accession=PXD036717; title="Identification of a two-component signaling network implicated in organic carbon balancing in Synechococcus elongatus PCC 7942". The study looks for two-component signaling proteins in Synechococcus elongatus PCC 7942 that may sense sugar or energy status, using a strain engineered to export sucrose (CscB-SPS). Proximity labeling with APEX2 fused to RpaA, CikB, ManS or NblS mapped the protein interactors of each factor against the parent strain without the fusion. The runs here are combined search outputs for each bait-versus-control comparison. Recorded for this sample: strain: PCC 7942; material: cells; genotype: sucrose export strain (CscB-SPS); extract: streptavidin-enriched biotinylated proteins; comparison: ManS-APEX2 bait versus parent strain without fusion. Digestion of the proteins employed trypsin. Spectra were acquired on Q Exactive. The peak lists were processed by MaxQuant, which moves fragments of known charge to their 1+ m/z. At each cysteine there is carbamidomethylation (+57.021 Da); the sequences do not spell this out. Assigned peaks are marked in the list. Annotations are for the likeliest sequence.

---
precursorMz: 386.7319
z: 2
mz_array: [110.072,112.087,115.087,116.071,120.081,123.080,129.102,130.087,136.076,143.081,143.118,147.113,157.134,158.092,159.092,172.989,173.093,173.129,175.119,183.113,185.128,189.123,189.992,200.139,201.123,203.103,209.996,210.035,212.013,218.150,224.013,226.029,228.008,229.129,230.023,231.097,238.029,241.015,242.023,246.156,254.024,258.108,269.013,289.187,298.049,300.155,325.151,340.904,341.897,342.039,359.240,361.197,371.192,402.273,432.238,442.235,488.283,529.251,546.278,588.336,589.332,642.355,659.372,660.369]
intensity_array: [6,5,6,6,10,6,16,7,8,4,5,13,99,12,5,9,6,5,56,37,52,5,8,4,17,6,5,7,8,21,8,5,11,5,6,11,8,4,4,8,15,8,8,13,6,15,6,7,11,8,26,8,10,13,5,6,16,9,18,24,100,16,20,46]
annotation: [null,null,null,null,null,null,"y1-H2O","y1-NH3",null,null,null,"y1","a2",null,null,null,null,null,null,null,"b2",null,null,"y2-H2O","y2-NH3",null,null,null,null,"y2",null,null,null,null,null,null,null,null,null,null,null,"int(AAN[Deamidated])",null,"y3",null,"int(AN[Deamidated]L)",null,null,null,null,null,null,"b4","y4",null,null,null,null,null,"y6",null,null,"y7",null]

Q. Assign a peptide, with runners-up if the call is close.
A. LAAN[Deamidated]LAAK (confidence 98%)

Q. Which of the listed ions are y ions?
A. y1, y2, y3, y4, y6 and y7.